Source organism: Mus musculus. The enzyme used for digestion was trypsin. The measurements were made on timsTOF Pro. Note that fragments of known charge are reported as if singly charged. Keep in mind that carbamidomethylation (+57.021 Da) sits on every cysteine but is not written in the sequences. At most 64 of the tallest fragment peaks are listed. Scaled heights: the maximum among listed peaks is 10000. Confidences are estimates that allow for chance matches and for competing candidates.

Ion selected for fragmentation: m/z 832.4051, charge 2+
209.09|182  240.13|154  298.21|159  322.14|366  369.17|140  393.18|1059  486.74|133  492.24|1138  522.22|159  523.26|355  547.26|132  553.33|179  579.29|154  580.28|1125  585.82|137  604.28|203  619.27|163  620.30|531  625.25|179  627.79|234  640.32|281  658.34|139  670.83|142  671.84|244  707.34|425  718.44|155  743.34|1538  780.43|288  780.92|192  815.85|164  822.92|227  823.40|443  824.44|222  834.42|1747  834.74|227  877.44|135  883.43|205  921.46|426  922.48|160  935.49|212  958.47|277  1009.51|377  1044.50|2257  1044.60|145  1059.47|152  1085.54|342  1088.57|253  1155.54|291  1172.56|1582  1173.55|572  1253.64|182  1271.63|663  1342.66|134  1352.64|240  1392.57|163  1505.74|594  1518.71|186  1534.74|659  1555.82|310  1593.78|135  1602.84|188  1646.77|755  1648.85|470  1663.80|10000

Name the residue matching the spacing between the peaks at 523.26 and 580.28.
A gap of 57.02 fits glycine (G), residue mass 57.02.

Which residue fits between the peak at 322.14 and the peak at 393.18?
The peaks are 71.04 apart, matching alanine (A) with residue mass 71.04.

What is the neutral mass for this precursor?
The m/z less the proton mass (1.00728), all multiplied by 2, is 1662.796 Da.

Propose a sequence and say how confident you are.
ASYAVQSK[hydroxyisobutyryl]YGDFNK (probable)

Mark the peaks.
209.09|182 [?]  240.13|154 [?]  298.21|159 [?]  322.14|366 [b3]  369.17|140 [?]  393.18|1059 [b4]  486.74|133 [?]  492.24|1138 [b5]  522.22|159 [?]  523.26|355 [y4]  547.26|132 [?]  553.33|179 [?]  579.29|154 [?]  580.28|1125 [y5]  585.82|137 [?]  604.28|203 [?]  619.27|163 [?]  620.30|531 [b6]  625.25|179 [?]  627.79|234 [?]  640.32|281 [?]  658.34|139 [?]  670.83|142 [?]  671.84|244 [y11(2+)]  707.34|425 [b7]  718.44|155 [?]  743.34|1538 [y6]  780.43|288 [?]  780.92|192 [?]  815.85|164 [?]  822.92|227 [?]  823.40|443 [precursor-H2O(2+)]  824.44|222 [?]  834.42|1747 [?]  834.74|227 [?]  877.44|135 [?]  883.43|205 [?]  921.46|426 [b8]  922.48|160 [?]  935.49|212 [?]  958.47|277 [?]  1009.51|377 [?]  1044.50|2257 [y8]  1044.60|145 [?]  1059.47|152 [?]  1085.54|342 [?]  1088.57|253 [?]  1155.54|291 [y9-NH3]  1172.56|1582 [y9]  1173.55|572 [?]  1253.64|182 [y10-H2O]  1271.63|663 [y10]  1342.66|134 [y11]  1352.64|240 [?]  1392.57|163 [?]  1505.74|594 [y12]  1518.71|186 [?]  1534.74|659 [?]  1555.82|310 [?]  1593.78|135 [?]  1602.84|188 [?]  1646.77|755 [?]  1648.85|470 [?]  1663.80|10000 [precursor]

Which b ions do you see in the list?
b3, b4, b5, b6, b7 and b8.

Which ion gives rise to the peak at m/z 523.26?
Ion y4 is the peak at m/z 523.26: the last 4 residues (DFNK), charge 1+.